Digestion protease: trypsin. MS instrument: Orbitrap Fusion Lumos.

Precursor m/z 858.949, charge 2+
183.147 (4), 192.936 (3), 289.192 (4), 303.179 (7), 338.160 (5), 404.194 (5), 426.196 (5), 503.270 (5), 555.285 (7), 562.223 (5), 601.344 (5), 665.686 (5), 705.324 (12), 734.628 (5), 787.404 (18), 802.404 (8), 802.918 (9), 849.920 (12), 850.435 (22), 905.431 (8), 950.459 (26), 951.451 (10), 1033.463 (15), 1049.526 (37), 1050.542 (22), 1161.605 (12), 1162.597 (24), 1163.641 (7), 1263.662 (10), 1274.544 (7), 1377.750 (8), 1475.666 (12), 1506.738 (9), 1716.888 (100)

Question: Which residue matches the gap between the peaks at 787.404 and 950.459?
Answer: Delta = 163.055; match: tyrosine (Y) (residue mass 163.063).

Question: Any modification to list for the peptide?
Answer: None.

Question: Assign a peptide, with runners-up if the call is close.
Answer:
* LPENTIVYGEQGLQR, probability 0.99

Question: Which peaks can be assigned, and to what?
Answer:
ion	m/z
y2	303.179
y5	601.344
y7	787.404
y8	950.459
y9	1049.526
y11	1263.662
y13	1506.738
y14(2+)	802.404
b5	555.285
a2	183.147
p-NH3(2+)	850.435
p	1716.888

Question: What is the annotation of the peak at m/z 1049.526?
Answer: m/z 1049.526, ion y9, the last 9 residues (VYGEQGLQR), charge 1+.

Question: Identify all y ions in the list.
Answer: y2, y5, y7, y8, y9, y11, y13 and y14.

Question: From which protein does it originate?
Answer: Dynactin subunit 6 (DCTN6-p27, Q9VIZ1), residues 131 to 145.

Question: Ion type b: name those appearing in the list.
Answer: b5.